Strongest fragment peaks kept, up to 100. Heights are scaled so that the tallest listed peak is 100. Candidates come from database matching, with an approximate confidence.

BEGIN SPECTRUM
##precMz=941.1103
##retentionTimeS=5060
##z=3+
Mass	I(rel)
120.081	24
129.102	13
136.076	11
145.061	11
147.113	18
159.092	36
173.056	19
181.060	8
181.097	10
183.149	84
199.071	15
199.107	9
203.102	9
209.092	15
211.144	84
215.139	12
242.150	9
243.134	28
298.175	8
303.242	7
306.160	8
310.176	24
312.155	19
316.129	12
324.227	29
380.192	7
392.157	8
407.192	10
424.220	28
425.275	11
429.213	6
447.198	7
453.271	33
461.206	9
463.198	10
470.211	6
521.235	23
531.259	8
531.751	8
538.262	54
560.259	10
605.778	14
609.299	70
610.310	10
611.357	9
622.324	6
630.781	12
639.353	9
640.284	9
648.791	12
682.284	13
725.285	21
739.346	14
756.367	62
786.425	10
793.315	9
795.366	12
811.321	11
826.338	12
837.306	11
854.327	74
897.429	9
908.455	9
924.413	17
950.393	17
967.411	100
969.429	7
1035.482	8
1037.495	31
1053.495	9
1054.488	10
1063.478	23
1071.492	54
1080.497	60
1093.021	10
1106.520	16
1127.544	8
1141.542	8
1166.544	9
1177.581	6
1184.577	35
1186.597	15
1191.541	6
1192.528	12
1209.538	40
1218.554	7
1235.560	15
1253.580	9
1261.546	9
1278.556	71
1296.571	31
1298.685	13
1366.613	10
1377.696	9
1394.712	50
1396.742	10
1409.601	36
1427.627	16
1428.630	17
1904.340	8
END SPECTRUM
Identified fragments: imm. F = 120.081 | y1-H2O = 129.102 | imm. Y = 136.076 | a1 = 145.061 | y1 = 147.113 | imm. W = 159.092 | b1 = 173.056 | int PL-CO = 183.149 | int PL = 211.144 | int EL-CO = 215.139 | int EL = 243.134 | y2 = 310.176 | int EW = 316.129 | int PLL = 324.227 | int HEL = 380.192 | int NNY = 392.157 | y3-NH3 = 407.192 | y3 = 424.220 | int LEW = 429.213 | int FANN = 447.198 | int PLLE = 453.271 | int IESM = 461.206 | int EWF = 463.198 | y4-NH3 = 521.235 | b9-H2O++ = 531.751 | y4 = 538.262 | y5 = 609.299 | int PLLEW = 639.353 | b11++ = 648.791 | b6 = 725.285 | y6-NH3 = 739.346 | y6 = 756.367 | a7 = 826.338 | b7-NH3 = 837.306 | b7 = 854.327 | b8-NH3 = 950.393 | b8 = 967.411 | b9-NH3 = 1063.478 | y8 = 1071.492 | b9 = 1080.497 | y9 = 1184.577 | b10 = 1209.538 | b11-H2O = 1278.556 | b11 = 1296.571 | y11-NH3 = 1377.696 | y11 = 1394.712 | b12-H2O = 1409.601
Best hit: [Carbamyl]-ETGQEHELIESMPLLEWFANNYK 99%
Modifications: carbamylation on the N-terminus
Elemental formula: C126H185N31O41S
Theoretical neutral mass: 2820.3065 Da
Precursor mass error: +0.9 ppm
Measured neutral mass: 2820.309 Da

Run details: Taxon: Homo sapiens. Sample conditions: clinical group: histologically normal; time: adult; material: monocytes; extract: basic reversed-phase peptide fractionation; method: basic reversed-phase fractionation, LTQ Orbitrap Elite; fraction: 02. Proteolysis was carried out with trypsin. Ion dissociation was performed by HCD.